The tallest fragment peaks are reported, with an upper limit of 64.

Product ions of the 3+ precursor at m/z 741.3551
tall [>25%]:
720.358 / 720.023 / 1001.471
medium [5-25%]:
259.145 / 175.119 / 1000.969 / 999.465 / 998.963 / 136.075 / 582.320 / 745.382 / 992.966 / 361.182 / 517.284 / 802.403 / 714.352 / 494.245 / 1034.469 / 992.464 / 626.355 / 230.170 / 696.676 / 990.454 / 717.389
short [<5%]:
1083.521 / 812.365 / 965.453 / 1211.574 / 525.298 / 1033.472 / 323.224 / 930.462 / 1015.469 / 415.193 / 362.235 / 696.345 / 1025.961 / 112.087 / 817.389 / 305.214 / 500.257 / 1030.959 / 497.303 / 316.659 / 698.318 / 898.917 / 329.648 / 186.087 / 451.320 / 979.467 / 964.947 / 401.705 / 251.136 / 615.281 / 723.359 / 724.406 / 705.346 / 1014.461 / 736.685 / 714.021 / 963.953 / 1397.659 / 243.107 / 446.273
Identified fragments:
y1: 175.119
y3: 361.182
y4: 517.284
y4++: 259.145
y5++: 316.659
b1: 362.235
b2: 525.298
b3: 582.320
b4: 745.382
b5: 802.403
b6: 930.462
y4-NH3: 500.257
y5-NH3: 615.281
y15-NH3++: 812.365
b17-H2O++: 1015.469
a2: 497.303
a4: 717.389
parent-CH4SO+++: 720.023
internal GAG: 186.087
internal GQG: 243.107
imm R-NH3: 112.087
imm Y: 136.075
intact tag: 305.214
parent-CH4SO+++ isotope: 720.358
First choice: (tmtpro)-GYGYGQGAGTLNM(ox)DRGER
ID confidence: 99%
Calculated monoisotopic mass: 2221.0507 Da
Precursor error: -3.2 ppm
Backbone bonds with an ion: 10 of 17
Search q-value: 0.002
Organism: Homo sapiens

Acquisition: The biological material was derived from Homo sapiens. Digested with trypsin. Data were collected with HCD fragmentation on Orbitrap Exploris 480.